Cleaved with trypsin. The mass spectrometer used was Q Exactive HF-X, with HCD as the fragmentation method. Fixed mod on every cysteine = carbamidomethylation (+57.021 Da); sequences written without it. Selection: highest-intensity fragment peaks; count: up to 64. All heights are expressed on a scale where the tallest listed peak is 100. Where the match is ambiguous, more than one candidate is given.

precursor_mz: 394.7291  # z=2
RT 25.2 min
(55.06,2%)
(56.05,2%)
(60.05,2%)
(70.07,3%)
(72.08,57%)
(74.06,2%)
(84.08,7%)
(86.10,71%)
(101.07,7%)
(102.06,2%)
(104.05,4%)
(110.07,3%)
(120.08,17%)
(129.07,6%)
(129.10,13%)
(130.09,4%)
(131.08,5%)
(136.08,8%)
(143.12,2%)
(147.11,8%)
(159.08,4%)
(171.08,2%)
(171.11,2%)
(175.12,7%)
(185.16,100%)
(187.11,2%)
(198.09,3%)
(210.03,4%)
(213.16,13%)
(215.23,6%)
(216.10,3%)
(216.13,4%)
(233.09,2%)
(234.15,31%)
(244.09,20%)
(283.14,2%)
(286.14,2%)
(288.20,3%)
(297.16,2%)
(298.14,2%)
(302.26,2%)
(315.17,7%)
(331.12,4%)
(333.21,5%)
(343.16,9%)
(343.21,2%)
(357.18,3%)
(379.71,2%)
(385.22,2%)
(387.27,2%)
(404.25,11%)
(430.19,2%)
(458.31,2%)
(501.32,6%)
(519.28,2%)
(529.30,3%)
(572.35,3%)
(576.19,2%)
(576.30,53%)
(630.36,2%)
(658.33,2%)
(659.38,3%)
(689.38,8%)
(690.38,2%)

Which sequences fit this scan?
VIGDAVSK
Match probability: 99%

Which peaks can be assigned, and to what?
Imm-S = 60.05, Imm-V = 72.08, Imm-K-NH3 = 84.08, Imm-L/I = 86.10, y(1)-H2O = 129.10, y(1)-NH3 = 130.09, int(IG-CO) = 143.12, y(1) = 147.11, int(IG) = 171.11, a(2) = 185.16, int(VS) = 187.11, b(2) = 213.16, y(2)-H2O = 216.13, y(2) = 234.15, int(GDA) = 244.09, int(IGD) = 286.14, y(3) = 333.21, int(GDAV) = 343.16, int(IGDA) = 357.18, y(4) = 404.25, y(5) = 519.28, y(6) = 576.30, y(7) = 689.38